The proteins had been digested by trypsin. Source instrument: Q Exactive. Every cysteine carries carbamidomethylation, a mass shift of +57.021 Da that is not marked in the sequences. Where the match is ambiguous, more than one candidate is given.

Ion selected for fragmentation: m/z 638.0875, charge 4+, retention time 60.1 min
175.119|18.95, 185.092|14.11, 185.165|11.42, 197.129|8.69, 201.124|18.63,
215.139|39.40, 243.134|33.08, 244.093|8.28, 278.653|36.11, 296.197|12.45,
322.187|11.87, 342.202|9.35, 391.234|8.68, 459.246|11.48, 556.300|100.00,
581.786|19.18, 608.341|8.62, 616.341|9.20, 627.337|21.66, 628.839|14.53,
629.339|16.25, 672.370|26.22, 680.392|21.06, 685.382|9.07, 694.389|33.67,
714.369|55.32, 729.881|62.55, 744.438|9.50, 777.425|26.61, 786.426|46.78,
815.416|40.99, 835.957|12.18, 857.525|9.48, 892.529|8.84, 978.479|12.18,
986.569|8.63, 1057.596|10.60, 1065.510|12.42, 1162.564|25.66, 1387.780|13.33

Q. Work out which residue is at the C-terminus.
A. R (arginine).

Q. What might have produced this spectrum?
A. {"VTITHLLNHTSGIPSYTSAPHFR": 0.99}

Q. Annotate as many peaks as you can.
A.
  175.119 y1 +R
  322.187 y2 +F
  459.246 y3 +H
  556.300 y4 +P
  278.653 y4 2+
  627.337 y5 +A
  714.369 y6 +S
  815.416 y7 +T
  978.479 y8 +Y
  1065.510 y9 +S
  1162.564 y10 +P
  581.786 y10 2+
  201.124 b2 +VT
  892.529 b8
  1387.780 b13
  694.389 b13 2+
  786.426 b15 2+ +PS
  296.197 b3-H2O
  628.839 b12-H2O 2+
  629.339 b12-NH3 2+
  685.382 b13-H2O 2+
  777.425 b15-H2O 2+
  185.092 int(PS)
  197.129 int(TI-H2O)
  215.139 int(TI)

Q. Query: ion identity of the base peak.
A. m/z 556.300, ion y4, the last 4 residues (PHFR), charge 1+.